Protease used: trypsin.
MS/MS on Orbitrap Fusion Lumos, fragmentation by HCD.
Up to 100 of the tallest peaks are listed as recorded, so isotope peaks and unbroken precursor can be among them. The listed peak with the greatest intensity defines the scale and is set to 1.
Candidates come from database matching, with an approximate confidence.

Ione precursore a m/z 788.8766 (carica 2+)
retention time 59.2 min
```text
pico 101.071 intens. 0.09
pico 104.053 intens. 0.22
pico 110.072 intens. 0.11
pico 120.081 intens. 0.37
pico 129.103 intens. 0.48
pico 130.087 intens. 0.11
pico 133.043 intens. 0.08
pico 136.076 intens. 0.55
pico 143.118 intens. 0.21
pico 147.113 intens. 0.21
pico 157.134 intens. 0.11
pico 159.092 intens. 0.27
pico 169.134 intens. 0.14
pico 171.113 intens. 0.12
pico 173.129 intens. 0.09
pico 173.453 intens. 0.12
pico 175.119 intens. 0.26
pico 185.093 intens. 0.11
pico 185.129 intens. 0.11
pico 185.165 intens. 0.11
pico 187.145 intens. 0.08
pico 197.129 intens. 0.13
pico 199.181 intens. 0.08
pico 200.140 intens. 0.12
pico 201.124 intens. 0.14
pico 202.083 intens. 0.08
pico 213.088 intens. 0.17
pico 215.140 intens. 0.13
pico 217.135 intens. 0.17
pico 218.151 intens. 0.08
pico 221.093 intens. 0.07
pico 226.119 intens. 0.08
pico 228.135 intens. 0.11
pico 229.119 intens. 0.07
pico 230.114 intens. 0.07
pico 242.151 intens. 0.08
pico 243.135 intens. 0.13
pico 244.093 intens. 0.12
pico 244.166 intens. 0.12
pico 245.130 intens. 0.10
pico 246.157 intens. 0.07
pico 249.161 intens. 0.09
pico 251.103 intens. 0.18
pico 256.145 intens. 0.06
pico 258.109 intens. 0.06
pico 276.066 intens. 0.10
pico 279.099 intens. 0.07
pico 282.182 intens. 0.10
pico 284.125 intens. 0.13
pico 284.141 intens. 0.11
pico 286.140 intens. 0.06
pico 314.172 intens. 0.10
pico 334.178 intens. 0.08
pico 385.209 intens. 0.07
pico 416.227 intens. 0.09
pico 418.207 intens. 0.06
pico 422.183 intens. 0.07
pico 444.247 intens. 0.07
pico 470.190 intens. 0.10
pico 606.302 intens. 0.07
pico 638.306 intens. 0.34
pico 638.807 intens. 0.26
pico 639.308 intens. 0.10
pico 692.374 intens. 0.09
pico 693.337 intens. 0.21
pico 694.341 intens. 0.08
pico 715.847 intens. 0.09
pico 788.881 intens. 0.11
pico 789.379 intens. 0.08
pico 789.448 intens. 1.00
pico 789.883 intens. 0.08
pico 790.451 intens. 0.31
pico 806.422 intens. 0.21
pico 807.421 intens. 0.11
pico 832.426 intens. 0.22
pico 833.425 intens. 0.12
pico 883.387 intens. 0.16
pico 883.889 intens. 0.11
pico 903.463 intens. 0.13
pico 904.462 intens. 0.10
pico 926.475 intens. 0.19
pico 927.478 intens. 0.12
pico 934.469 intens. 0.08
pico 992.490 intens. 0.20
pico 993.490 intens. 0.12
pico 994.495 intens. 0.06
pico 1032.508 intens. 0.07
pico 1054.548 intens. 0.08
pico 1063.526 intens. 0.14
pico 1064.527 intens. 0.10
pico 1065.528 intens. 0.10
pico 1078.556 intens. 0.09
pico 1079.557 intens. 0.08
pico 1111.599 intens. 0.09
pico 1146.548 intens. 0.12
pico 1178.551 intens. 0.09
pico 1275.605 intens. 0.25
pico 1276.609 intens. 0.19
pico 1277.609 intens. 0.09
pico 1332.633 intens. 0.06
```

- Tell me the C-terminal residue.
  Lysine (K)

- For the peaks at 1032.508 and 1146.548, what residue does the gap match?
  The residue matching the gap of 114.040 is asparagine (N), residue mass 114.043.

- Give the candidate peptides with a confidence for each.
  FPWNEAPDVMTAAK (secure)

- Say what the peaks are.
  129.103 is y1-H2O, 120.081 is immonium F, 159.092 is immonium W, 104.053 is immonium M, 832.426 is y8, 147.113 is y1, 217.135 is a2, 201.124 is y2-NH3, 903.463 is y9, 284.125 is internal APD, 200.140 is y2-H2O, 1146.548 is y11, 833.425 is y8 iso1, 788.881 is prec 2+, 130.087 is y1-NH3, 904.462 is y9 iso1, 245.130 is b2, 789.379 is prec 2+ iso1, 789.883 is prec 2+ iso2, 218.151 is y2, 1032.508 is y10, 1332.633 is y12

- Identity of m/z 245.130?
  That peak, m/z 245.130, is b2: the first 2 residues (FP), charge 1+.

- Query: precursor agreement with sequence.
  The m/z should be 788.8769 in theory, so the error is -0.3 ppm.

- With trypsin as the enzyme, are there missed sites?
  There are none.